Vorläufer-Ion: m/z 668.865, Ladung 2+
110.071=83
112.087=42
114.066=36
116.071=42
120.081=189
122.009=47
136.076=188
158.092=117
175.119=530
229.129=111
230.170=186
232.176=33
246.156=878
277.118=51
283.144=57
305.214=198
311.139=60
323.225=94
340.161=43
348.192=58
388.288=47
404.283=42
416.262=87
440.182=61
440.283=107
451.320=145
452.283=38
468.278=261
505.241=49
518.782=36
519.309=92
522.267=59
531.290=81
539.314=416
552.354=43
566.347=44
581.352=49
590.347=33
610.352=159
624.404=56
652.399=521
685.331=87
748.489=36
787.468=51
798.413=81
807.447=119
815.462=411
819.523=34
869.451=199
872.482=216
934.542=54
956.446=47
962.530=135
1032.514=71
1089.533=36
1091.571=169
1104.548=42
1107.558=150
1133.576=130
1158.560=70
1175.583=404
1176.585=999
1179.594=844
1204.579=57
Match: [+304.2071]-YAIYFEAR
Posterior probability: 99%
Modified residues: a TMTpro tag on the N-terminus
Elemental formula: C58[13C]7H94N12[15N]2O16
Explained intensity: 52%
Cleavages seen: 7 of 7
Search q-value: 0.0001
Observed mass: 1335.715 Da
Ion assignments: immonium R-NH3 112.09, immonium F 120.08, immonium Y 136.08, y1-NH3 158.09, y1 175.12, y2-NH3 229.13, y2 246.16, int(FE) 277.12, int(YF-CO) 283.14, tag ion 305.21, int(YF) 311.14, int(AIY) 348.19, int(YFE) 440.18, a1 440.28, b1 468.28, y4-NH3 505.24, y4 522.27, b2 539.31, a3 624.40, b3 652.40, y5 685.33, a4 787.47, y6 798.41, b4 815.46, y7 869.45, b5 962.53, b6 1091.57

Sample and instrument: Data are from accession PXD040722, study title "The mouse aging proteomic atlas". The sample under study is from Mus musculus. Sample details: strain: C57BL/6J; genotype: wild type; mixed in run: ages 6, 15, 24 and 30 months. Proteolysis was carried out with trypsin. Acquisition instrument: Orbitrap Fusion Lumos.